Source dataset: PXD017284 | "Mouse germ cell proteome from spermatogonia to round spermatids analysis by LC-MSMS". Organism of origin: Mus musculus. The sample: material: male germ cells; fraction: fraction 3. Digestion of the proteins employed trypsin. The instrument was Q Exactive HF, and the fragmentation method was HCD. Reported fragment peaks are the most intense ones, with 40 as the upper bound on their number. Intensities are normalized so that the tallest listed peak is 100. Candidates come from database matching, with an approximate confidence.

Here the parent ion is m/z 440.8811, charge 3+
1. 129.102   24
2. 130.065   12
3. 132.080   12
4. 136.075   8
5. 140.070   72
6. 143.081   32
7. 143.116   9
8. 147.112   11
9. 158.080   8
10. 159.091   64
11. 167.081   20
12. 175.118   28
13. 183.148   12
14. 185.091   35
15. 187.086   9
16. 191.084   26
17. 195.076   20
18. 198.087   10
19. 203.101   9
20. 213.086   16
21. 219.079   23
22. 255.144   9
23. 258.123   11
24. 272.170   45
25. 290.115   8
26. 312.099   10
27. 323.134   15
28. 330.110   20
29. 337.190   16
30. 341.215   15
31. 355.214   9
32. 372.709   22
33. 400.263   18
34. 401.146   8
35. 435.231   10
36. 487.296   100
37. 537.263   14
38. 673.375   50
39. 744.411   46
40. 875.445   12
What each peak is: y(1) +R at 175.12; y(2) +P at 272.17; y(3) +K at 400.26; y(4) +S at 487.30; y(5) +W at 673.38; y(5)(2+) at 337.19; y(6) +A at 744.41; y(6)(2+) at 372.71; y(7) +M at 875.45; y(2)-NH3 at 255.14; y(9)-NH3(2+) at 537.26; b(2)-H2O at 213.09; a(2) at 203.10; SM-CO internal at 191.08; SM internal at 219.08; AW internal at 258.12; SMA internal at 290.12; immonium W at 159.09
Possible identities:
1. ETQSMAWSKPR - 99%
Mods: none; Calculated mass: 1319.6292 Da; Precursor mass error: -5.9 ppm; Explained intensity: 58%; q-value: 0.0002; Protein match: Mitochondrial import inner membrane translocase subunit Tim23 (Timm23, Q9WTQ8); Location: 102-112; Taxon: Mus musculus; Neutral mass: 1319.621 Da; Residues whose order the peaks leave open: E1-S4